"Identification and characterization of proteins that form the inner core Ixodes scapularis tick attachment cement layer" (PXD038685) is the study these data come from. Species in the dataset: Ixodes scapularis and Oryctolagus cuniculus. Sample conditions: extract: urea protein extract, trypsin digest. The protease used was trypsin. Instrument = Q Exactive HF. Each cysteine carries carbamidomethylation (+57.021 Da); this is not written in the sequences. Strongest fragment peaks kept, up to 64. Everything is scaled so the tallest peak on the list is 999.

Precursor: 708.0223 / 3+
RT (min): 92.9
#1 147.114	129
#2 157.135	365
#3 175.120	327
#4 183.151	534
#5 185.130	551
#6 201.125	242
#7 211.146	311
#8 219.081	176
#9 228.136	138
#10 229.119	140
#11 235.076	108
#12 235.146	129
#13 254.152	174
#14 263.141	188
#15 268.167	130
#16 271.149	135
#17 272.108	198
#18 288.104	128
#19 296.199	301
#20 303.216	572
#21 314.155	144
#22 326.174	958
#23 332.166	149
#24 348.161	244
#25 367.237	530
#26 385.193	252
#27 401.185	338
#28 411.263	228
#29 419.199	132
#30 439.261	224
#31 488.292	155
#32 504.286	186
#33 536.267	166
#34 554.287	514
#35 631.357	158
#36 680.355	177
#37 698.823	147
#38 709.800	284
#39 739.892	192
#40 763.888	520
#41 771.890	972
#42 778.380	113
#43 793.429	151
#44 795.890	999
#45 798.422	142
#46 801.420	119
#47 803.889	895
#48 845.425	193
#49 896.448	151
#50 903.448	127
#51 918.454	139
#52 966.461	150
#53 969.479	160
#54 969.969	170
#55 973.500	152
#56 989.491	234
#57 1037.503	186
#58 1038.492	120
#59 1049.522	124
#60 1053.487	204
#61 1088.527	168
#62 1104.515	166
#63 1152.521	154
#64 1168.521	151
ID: IAM(ox)SIPIDIDAGMNM(ox)VDRK
Confidence in the match: fairly high
Other possibilities: IAM(ox)SIPIDIDAGM(ox)NMVDRK [very low]
Localization is not certain.
Modified residues: oxidation on M3 and oxidation on M15; Chemical formula: C88H152N24O30S3; Calculated mass: 2121.0268 Da; Precursor mass error: +8.6 ppm; Bond coverage: 9 of 18; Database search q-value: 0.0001; Species: Ixodes scapularis; Order taken from the database: I1-A2, P6-I9, G12-D17
Ions assigned for the leading candidate: [(147.114, "y1"), (303.216, "y2"), (966.461, "y8"), (1037.503, "y9"), (1152.521, "y10"), (795.890, "y14++"), (969.479, "y17++"), (185.130, "b2"), (332.166, "b3"), (419.199, "b4"), (973.500, "y9-CH4SO"), (1088.527, "y10-CH4SO"), (763.888, "y14-CH4SO++"), (268.167, "b3-CH4SO"), (314.155, "b3-H2O"), (401.185, "b4-H2O"), (157.135, "a2"), (326.174, "internal PID"), (348.161, "internal M(ox)SI"), (411.263, "internal SIPI"), (439.261, "internal IPID"), (554.287, "internal PIDID")]